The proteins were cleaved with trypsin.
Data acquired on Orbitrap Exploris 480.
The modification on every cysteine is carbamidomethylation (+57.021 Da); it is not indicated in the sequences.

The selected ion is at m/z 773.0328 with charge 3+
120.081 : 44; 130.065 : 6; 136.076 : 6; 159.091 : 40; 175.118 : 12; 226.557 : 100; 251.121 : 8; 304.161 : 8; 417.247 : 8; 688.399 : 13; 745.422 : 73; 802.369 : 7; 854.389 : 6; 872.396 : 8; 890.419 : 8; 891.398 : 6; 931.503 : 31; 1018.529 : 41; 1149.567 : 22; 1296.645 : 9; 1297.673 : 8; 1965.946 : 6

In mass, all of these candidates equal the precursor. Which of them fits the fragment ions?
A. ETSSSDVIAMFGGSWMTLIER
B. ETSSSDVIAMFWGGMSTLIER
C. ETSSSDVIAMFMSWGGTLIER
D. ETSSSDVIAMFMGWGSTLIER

C: ETSSSDVIAMFMSWGGTLIER.

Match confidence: high
Annotation: immonium F (120.081); immonium W (159.091); y1+ (175.118); y2+ (304.161); y3+ (417.247); y6+ (688.399); y7+ (745.422); b9-H2O+ (872.396); b9+ (890.419); y8+ (931.503); y9+ (1018.529); y10+ (1149.567); y11+ (1296.645)